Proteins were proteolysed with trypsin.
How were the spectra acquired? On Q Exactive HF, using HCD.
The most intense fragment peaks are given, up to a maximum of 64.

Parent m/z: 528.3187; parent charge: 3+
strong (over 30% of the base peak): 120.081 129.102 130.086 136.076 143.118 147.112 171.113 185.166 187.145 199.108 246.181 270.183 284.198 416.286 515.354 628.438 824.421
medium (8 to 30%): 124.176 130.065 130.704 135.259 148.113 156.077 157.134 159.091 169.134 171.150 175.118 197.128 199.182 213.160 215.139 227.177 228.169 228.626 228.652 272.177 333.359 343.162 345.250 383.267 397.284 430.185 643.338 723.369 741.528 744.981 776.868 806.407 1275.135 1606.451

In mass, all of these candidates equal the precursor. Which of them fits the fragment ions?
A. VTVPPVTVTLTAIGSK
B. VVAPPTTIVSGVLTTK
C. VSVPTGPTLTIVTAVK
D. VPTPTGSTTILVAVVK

D, i.e. VPTPTGSTTILVAVVK. How many b and y ions does each candidate match? 1 for A, 2 for B, 2 for C and 8 for D.

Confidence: 0.99
Fragment assignments:
y1-H2O+: 129.102
y1-NH3+: 130.086
y1+: 147.112
a2+: 169.134
b2+: 197.128
y2-H2O+: 228.169
y2+: 246.181
a3+: 270.183
int. LVA: 284.198
int. PTGS: 343.162
y3+: 345.250
int. LVAV: 383.267
y4+: 416.286
y5+: 515.354
y6+: 628.438
b8-H2O+: 723.369
y7+: 741.528
b9-H2O+: 824.421